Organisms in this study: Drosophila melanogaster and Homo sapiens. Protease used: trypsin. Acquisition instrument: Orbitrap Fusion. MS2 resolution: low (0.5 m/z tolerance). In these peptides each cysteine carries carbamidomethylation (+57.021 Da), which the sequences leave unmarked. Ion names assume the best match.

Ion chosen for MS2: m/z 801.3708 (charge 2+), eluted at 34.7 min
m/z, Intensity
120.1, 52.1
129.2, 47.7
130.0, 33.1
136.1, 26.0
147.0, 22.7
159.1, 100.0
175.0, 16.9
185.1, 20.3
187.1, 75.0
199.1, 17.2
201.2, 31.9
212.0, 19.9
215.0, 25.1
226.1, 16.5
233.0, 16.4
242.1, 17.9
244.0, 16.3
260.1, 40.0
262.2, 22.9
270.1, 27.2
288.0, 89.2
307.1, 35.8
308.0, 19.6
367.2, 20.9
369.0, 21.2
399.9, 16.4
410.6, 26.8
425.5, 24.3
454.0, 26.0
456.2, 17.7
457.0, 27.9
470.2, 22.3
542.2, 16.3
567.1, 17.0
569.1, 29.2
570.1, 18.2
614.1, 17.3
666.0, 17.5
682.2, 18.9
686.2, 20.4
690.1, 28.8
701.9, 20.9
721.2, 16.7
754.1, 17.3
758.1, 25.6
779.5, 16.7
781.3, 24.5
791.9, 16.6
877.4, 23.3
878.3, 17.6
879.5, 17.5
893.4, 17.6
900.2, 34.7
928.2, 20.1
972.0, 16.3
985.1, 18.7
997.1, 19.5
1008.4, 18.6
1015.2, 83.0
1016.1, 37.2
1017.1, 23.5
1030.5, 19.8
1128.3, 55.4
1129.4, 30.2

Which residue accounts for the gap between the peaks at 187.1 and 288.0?
Here the gap is 100.9, a match for threonine (T) with its residue mass of 101.0.

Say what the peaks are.
147.0 y1, 307.1 y2, 454.0 y3, 682.2 y5, 900.2 y7, 1015.2 y8, 1128.3 y9, 187.1 b2, 288.0 b3, 270.1 b3-H2O, 456.2 b4-H2O, 260.1 a3, 569.1 y4 or b5-H2O, 120.1 Imm-F, 1016.1 y8+i, 1129.4 y9+i

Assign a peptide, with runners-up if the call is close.
SVTWLDSMLDFCK
Posterior probability: 0.99

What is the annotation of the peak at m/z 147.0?
The peak at m/z 147.0 belongs to y1, i.e. the last residue (K), charge 1+.

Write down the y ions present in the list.
y1, y2, y3, y5, y7, y8 and y9.

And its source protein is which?
IP13307p (CG15415, Q4V527, Drosophila melanogaster), residues 346 to 358; number of other genes with the same peptide: 1.

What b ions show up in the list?
b2 and b3.